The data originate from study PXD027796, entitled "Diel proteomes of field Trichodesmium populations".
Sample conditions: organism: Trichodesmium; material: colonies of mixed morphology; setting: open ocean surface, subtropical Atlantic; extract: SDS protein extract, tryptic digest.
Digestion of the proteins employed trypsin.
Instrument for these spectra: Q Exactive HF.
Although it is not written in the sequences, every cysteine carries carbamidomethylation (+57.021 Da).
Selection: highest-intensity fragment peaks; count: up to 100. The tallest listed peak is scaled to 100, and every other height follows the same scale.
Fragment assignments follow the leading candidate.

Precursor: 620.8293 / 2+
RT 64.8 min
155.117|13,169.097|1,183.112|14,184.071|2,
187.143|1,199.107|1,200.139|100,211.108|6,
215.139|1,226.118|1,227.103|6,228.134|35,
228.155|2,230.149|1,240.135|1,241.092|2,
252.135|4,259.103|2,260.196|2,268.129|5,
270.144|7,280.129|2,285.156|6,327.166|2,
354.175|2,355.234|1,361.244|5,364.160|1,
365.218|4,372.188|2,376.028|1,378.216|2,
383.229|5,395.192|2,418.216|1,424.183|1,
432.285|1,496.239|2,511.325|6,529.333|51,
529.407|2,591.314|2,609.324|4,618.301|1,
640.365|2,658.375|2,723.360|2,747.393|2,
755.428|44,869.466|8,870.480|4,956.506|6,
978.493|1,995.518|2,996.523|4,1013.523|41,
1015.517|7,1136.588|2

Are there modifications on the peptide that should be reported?
None.

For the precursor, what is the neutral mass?
Using (m/z − 1.00728) × 2, the mass is 1239.644 Da.

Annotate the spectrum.
- PA internal, 169.097
- TL-CO internal, 187.143
- PE-CO internal, 199.107
- a2, 200.139
- b2-NH3, 211.108
- TL internal, 215.139
- PE internal, 227.103
- b2, 228.134
- GSN-H2O internal, 241.092
- PAT-H2O internal, 252.135
- GSN internal, 259.103
- y2, 260.196
- b3-NH3, 268.129
- PAT internal, 270.144
- b3, 285.156
- b4-H2O, 354.175
- y3, 361.244
- b4, 372.188
- y7 2+, 378.216
- PATL internal, 383.229
- PEPA internal, 395.192
- y4, 432.285
- PEPAT internal, 496.239
- y5-H2O, 511.325
- y5, 529.333
- PEPATL internal, 609.324
- y6-H2O, 640.365
- y6, 658.375
- y7, 755.428
- y8, 869.466
- y9, 956.506
- y10-H2O, 995.518
- y10, 1013.523

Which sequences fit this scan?
- NIGSNPEPATLK: almost certain, 99%